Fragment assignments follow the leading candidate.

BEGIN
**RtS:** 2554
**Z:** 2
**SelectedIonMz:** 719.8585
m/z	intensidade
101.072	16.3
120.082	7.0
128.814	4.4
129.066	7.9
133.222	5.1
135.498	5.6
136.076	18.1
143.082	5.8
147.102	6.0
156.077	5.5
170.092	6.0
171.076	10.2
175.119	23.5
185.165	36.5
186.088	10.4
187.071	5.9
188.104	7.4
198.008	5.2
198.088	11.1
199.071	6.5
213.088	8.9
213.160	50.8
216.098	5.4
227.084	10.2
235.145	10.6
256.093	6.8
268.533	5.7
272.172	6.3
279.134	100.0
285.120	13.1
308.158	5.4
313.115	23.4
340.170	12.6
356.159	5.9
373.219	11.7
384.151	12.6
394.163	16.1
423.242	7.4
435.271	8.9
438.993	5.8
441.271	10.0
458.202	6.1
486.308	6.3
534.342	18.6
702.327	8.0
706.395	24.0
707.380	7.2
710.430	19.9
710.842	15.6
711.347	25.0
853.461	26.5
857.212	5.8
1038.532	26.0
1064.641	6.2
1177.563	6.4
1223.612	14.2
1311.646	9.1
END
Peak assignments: {"175.119": "y(1)", "435.271": "y(3)", "534.342": "y(4)", "706.395": "y(6)", "853.461": "y(7)", "1038.532": "y(9)", "1223.612": "y(12)", "216.098": "b(2)", "458.202": "b(6)", "198.088": "b(2)-H2O", "199.071": "b(2)-NH3", "256.093": "b(3)-NH3", "313.115": "b(4)-NH3", "384.151": "b(5)-NH3", "101.072": "a(1)", "188.104": "a(2)", "710.842": "precursor-H2O++", "711.347": "precursor-NH3++", "186.088": "int GGA", "120.082": "imm F"}
Peptide: QSGGAGQFGDVFIR, probability 0.99
Elemental formula: C63H95N19O20
Calculated mass: 1437.7001 Da
Precursor error: +1.6 ppm
Intensity explained: 39%
Backbone bonds with an ion: 8 of 13
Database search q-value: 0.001
Measured neutral mass: 1437.702 Da

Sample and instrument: enzyme=trypsin. Which instrument and fragmentation? Q Exactive HF and HCD.